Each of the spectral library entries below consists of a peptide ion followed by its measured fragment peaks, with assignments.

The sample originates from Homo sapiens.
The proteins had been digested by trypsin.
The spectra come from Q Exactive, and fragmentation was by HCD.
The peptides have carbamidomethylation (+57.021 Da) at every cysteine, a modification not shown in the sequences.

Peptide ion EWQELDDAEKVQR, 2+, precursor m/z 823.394
'101.071': 51 Q immonium
'110.071': 16
'129.103': 41
'136.076': 15
'157.061': 48
'175.119': 56 y1
'197.129': 15
'252.312': 14
'258.109': 51 internal QE
'270.126': 19
'288.135': 43 a2
'298.120': 100 b2-H2O
'303.179': 18 y2
'394.230': 17
'396.237': 19
'426.180': 48 b3-H2O
'505.775': 44
'530.342': 43 y4
'555.216': 16 b4-H2O
'568.320': 56
'656.830': 19 y11-H2O^2
'657.324': 58 y11-NH3^2
'730.419': 62 y6
'767.239': 25
'814.388': 66 precursor-H2O^2
'845.444': 51 y7
'960.469': 73 y8
'1073.567': 88 y9
'1202.623': 97 y10
'1203.589': 24
'1313.639': 25 y11-NH3
'1330.655': 25 y11
Estimated confidence: 0.99

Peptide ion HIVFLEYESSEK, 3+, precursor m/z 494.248
'102.056': 20 E immonium
'110.072': 44 H immonium
'120.081': 36 F immonium
'129.102': 13 y1-H2O
'130.086': 11 y1-NH3
'133.076': 56
'136.076': 100 Y immonium
'147.113': 12 y1
'175.119': 51
'223.155': 33 a2
'247.108': 13
'251.149': 34 b2
'332.207': 29 b3-H2O
'350.218': 41 b3
'450.219': 46 y4
'469.293': 12 a4
'472.290': 15
'485.797': 21
'497.286': 49 b4
'579.261': 19 y5
'610.375': 18 b5
'700.417': 12
'732.440': 17
'742.323': 42 y6
'854.513': 39
Estimated confidence: 0.99